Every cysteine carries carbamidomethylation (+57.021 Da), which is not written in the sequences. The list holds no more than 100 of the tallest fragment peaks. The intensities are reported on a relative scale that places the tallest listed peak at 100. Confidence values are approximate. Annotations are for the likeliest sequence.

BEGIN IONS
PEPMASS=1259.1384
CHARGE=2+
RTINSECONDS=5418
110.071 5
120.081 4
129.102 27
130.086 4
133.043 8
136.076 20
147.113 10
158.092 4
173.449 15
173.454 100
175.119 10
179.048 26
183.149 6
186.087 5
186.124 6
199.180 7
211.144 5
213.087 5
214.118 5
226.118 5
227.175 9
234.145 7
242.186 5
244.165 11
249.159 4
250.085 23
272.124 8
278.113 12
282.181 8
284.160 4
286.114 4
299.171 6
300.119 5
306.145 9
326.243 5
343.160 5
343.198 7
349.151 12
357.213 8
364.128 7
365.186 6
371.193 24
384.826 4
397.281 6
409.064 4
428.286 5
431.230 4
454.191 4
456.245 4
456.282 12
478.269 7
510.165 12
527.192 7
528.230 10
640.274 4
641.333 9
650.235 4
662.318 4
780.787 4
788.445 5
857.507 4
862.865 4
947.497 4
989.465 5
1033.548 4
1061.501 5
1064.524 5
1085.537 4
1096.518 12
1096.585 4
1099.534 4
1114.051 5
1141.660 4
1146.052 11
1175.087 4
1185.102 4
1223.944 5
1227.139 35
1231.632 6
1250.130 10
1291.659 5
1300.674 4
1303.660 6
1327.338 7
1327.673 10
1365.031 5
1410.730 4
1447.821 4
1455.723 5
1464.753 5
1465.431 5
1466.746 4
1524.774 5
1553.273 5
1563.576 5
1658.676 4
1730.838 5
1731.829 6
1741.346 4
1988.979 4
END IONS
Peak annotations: 147.113 = y1 +K; 234.145 = y2 +S; 365.186 = y3 +M; 478.269 = y4 +L; 641.333 = y5 +Y; 1099.534 = y9; 1730.838 = y14; 1096.518 = y19++; 1146.052 = y20++ +V; 227.175 = b2 +II; 326.243 = b3 +V; 397.281 = b4 +A; 129.102 = y1-H2O; 130.086 = y1-NH3; 1064.524 = y19-CH4SO++; 1114.051 = y20-CH4SO++; 199.180 = a2; 1227.139 = p-CH4SO++; 1250.130 = p-H2O++; 133.043 = C(cam) immonium; 136.076 = Y immonium; 1731.829 = y14 isotope
Ranked matches:
1. IIVAM(ox)GSVTECLKETIDYLMSK	fairly confident
Calculated monoisotopic mass: 2516.2576 Da
Bonds covered: 10 of 21
Source protein: Pyruvate-ferredoxin/flavodoxin oxidoreductase (por, A0AA86AQI5)
Location: 272-293
Organism: Sulfurospirillum multivorans
Measured neutral mass: 2516.262 Da

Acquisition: The study covers Sulfurospirillum multivorans and Sulfurospirillum cavolei NBRC 109482. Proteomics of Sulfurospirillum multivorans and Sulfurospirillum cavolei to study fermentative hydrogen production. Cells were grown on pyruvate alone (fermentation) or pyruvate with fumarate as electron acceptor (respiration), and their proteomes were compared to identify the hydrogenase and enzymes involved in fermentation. The sample: material: cells; extract: crude extract, short SDS gel cleanup. Digestion was done with trypsin. Which instrument and fragmentation? Orbitrap Fusion and HCD.